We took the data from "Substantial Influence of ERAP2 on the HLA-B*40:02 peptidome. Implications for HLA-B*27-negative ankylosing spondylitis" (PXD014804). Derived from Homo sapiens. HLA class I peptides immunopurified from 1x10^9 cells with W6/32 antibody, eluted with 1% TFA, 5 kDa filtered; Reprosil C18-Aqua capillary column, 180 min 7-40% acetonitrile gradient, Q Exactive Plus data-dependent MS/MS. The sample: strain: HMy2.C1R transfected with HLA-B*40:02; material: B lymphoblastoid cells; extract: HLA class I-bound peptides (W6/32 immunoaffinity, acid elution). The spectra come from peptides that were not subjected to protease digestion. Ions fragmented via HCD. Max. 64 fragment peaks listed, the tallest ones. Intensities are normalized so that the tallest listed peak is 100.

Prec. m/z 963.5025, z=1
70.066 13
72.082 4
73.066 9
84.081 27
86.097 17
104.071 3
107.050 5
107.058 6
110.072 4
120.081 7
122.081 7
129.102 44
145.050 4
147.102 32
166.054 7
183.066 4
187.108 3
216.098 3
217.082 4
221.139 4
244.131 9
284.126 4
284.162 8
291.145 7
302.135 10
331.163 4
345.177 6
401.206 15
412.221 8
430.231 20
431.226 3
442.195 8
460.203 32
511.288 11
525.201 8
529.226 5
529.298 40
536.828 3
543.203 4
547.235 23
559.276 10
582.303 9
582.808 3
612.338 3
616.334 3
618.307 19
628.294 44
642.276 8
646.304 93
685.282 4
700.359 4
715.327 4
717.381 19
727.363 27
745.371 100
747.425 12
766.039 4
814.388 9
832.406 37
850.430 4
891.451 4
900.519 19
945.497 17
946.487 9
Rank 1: SEKDSVVSL, 0.99
Mods: none; Mass error: +3.3 ppm; Explained intensity: 61%; Source protein: Serum response factor-binding protein 1 (SRFBP1, Q8NEF9); Residues: 208-216; Protein's organism: Homo sapiens; Precursor neutral mass: 962.495 Da; Residues whose order the peaks leave open: S1-E2
Peak annotations:
- y7, 747.425
- b2, 217.082
- b3, 345.177
- b4, 460.203
- b5, 547.235
- b6, 646.304
- b7, 745.371
- b8, 832.406
- b4-H2O, 442.195
- b5-H2O, 529.226
- b6-H2O, 628.294
- b7-H2O, 727.363
- b8-H2O, 814.388
- a6, 618.307
- a7, 717.381
- p-H2O, 945.497
- SV internal, 187.108
- KD internal, 244.131
- DSV-H2O internal, 284.126
- DSV internal, 302.135
- KDS internal, 331.163
- KDSV internal, 430.231
- V immonium, 72.082
- K-NH3 immonium, 84.081
- L/I immonium, 86.097